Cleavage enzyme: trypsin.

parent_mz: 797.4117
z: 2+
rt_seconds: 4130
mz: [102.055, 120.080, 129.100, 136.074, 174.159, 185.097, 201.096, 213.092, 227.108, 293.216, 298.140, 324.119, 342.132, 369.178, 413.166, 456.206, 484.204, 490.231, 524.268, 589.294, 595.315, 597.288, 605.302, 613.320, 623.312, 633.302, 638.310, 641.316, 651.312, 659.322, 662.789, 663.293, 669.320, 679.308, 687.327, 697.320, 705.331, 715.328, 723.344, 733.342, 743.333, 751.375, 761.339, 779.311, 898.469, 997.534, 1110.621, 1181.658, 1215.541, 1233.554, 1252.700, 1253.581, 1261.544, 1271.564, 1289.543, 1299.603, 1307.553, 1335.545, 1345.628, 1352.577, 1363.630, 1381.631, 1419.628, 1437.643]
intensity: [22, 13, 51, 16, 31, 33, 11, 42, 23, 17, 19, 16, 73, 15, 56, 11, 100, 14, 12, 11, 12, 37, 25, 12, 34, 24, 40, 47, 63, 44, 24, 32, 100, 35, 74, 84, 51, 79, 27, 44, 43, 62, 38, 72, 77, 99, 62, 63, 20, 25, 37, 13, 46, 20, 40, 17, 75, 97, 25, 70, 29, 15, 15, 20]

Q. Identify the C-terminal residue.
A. Lysine, symbol K.

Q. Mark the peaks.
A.
102.055,E immonium
120.080,F immonium
136.074,Y immonium
298.140,internal PEA
324.119,b(3)-H2O
342.132,b(3)
369.178,internal PEAA
413.166,b(4)
456.206,a(5)
484.204,b(5)
490.231,internal FIND
524.268,y(4)
597.288,b(6)
638.310,y(5)
898.469,y(7)
997.534,y(8)
1110.621,y(9)
1181.658,y(10)
1252.700,y(11)

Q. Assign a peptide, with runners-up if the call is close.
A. DPEAAIVFINDYVK - 99%